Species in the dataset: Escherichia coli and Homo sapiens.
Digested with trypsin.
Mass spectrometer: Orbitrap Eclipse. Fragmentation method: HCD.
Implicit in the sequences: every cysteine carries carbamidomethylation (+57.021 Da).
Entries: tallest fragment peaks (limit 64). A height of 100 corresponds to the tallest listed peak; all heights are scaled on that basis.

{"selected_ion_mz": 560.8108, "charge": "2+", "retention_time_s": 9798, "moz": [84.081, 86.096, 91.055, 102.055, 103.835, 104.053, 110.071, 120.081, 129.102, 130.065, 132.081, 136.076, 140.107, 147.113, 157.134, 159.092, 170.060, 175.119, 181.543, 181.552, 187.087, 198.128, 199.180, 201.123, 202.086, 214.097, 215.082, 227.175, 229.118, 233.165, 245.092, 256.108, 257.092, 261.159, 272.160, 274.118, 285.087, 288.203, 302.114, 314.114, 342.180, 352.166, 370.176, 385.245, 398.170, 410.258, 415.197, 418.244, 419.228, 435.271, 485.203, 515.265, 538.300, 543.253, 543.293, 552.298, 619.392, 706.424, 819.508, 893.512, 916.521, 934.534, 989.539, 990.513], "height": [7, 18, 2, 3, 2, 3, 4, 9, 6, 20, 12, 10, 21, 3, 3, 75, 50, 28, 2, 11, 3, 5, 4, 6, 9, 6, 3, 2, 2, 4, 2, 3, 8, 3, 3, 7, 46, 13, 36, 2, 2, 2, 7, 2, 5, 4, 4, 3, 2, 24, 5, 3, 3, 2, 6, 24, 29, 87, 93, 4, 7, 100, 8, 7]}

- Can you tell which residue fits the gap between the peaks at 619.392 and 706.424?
  The spacing comes out at 87.032. That corresponds to serine (S), residue mass 87.032.

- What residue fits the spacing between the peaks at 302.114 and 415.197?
  Taking the difference yields 113.083, in agreement with leucine or isoleucine (L/I), residue mass 113.084.

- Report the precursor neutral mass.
  It comes to 1119.607 Da, via (m/z − 1.00728) × 2.

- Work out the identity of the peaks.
  y1+ 175.119, y2+ 288.203, y3+ 435.271, y4+ 619.392, y5+ 706.424, y6+ 819.508, y6++ 410.258, y7+ 934.534, b2+ 302.114, b3+ 415.197, y3-NH3+ 418.244, y7-H2O+ 916.521, a2+ 274.118, prec-NH3++ 552.298, int. LS 201.123, int. DL 229.118, int. FL-CO 233.165, int. FL 261.159, int. SK[+56.0262] 272.160, int. LSK[+56.0262] 385.245, int. SK[+56.0262]F 419.228, imm L/I 86.096, imm F 120.081, imm W 159.092

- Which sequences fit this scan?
  * WDLSK[+56.0262]FLR, very likely

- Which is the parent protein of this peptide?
  Multifunctional protein CAD (CAD, P27708, Homo sapiens), residues 743 to 750.

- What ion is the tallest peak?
  The peak at m/z 934.534 is the ion y7+, which here means the last 7 residues (DLSKFLR), charge 1+.